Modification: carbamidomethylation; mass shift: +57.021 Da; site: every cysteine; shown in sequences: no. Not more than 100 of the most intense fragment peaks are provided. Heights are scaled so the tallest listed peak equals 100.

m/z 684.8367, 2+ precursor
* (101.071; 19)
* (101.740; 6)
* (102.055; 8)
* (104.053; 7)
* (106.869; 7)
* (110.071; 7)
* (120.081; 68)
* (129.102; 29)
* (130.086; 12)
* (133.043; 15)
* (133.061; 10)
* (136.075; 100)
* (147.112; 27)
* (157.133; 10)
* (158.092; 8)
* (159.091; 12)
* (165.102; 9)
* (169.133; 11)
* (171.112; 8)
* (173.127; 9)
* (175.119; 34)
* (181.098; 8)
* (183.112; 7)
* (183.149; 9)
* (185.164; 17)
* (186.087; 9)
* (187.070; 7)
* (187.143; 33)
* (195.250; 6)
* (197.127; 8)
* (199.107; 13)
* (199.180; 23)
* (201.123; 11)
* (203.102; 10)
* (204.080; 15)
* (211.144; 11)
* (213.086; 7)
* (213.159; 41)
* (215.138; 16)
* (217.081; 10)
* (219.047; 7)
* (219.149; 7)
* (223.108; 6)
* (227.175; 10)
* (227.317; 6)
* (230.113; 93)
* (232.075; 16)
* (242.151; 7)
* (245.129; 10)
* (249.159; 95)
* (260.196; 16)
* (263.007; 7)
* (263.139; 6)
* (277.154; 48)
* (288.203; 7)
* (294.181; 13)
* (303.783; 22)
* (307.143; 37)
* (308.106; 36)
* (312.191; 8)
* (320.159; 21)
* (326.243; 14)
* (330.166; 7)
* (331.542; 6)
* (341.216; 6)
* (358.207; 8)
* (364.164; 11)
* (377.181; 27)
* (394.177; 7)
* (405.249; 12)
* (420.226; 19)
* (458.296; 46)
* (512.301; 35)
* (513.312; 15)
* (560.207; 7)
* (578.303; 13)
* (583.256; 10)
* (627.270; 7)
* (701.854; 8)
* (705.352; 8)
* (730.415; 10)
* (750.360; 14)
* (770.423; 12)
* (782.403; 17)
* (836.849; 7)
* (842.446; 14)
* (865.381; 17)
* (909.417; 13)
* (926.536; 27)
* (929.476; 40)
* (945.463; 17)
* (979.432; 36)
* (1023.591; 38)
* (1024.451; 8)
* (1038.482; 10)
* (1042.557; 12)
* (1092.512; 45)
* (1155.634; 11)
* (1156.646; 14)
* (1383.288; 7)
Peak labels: y(1) = 147.112, y(2) = 307.143, y(3) = 420.226, y(6) = 750.360, y(7) = 865.381, y(8) = 979.432, y(9) = 1092.512, b(2) = 277.154, y(1)-H2O = 129.102, y(1)-NH3 = 130.086, a(2) = 249.159, int LLN = 341.216, Imm-C(cam) = 133.043, Imm-Y = 136.075
Candidate: YLLNDACVICK
Certainty: 0.99
Formula: C59H97N15O18S2; Precursor error: +0.8 ppm; Cleavages seen: 7 of 10; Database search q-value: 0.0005; Precursor neutral mass: 1367.659 Da

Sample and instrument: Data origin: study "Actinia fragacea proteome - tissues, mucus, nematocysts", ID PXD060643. Organism of origin: Actinia fragacea. Conditions of this sample: material: nematocysts; extract: SDT buffer protein extract, trypsin digest. Digestion: trypsin. The instrument in this experiment was Q Exactive HF.